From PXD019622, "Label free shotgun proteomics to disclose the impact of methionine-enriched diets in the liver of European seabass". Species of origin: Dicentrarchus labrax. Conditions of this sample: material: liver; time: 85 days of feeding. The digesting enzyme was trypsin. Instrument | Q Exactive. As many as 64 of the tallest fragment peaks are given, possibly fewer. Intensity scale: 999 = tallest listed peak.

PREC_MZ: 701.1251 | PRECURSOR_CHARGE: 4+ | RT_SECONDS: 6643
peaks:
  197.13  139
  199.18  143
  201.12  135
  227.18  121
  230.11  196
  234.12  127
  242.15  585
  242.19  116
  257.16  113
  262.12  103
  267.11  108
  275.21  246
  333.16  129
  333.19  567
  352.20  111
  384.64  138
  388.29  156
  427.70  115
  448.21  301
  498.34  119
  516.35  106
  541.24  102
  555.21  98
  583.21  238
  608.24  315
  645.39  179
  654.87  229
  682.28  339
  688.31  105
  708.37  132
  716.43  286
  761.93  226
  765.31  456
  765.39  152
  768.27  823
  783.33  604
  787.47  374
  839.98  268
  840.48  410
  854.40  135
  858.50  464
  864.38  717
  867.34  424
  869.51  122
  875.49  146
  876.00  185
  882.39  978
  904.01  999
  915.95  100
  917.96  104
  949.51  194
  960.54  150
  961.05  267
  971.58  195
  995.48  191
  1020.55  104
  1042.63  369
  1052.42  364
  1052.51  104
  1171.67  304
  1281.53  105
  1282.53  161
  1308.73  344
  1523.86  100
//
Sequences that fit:
- TNDDHVTVIGAGVTLHEALAAAEQLKK, very strong
PTMs: none
Chemical formula: C121H201N35O41
Calculated monoisotopic mass: 2800.4719 Da
Backbone bonds with an ion: 19 of 26
Ion assignments: internal VT (201.12), internal QL (242.15), internal LK (242.19), internal HE (267.11), y2 (275.21), internal TLH (352.20), y3 (388.29), y4-H2O (498.34), y4 (516.35), a5 (555.21), b5 (583.21), y5 (645.39), y12++ (654.87), b6 (682.28), y6 (716.43), y14++ (761.93), b7-H2O (765.31), b7 (783.33), y7 (787.47), y16++ (839.98), y16++ 13C (840.48), a8 (854.40), y8 (858.50), b8-H2O (864.38), y17++ (875.49), y17++ 13C (876.00), b8 (882.39), y18++ (904.01), b18++ (915.95), y19++ (960.54), y19++ 13C (961.05), y9 (971.58), b9 (995.48), y10 (1042.63), b10 (1052.51), y11 (1171.67), y12 (1308.73)